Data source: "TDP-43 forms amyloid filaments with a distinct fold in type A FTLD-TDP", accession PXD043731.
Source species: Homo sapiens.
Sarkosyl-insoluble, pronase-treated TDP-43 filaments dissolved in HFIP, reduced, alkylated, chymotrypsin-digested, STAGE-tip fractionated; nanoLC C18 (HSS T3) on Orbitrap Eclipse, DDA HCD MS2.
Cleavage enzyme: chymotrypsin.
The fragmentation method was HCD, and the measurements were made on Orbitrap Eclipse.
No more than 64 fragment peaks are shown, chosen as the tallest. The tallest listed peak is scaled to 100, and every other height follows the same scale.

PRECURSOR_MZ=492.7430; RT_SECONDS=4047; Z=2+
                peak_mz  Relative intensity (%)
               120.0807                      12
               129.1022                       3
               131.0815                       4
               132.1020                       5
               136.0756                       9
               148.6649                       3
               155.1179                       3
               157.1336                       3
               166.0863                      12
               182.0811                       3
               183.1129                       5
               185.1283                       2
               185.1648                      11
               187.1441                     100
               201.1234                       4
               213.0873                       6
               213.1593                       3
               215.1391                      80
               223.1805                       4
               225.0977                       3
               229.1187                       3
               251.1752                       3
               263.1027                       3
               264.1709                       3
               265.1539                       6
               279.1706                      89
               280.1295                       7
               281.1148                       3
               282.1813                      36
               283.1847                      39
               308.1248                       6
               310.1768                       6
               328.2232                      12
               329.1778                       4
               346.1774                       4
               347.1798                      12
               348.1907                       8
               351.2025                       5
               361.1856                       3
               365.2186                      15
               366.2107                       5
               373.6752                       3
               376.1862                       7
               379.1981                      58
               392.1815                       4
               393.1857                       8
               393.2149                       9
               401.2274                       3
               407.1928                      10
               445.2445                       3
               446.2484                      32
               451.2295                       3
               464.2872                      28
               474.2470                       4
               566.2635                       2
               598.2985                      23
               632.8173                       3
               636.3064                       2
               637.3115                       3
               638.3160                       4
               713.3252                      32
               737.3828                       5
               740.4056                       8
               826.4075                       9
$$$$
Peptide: GTIDFREF 0.85
Molecular formula: C45H65N11O14; Theoretical neutral mass: 983.4712 Da; Backbone bonds with an ion: 5 of 7; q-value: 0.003
Fragment annotation:
* 166.0863 = y1
* 451.2295 = y3
* 598.2985 = y4
* 713.3252 = y5
* 826.4075 = y6
* 131.0815 = a2
* 120.0807 = imm. F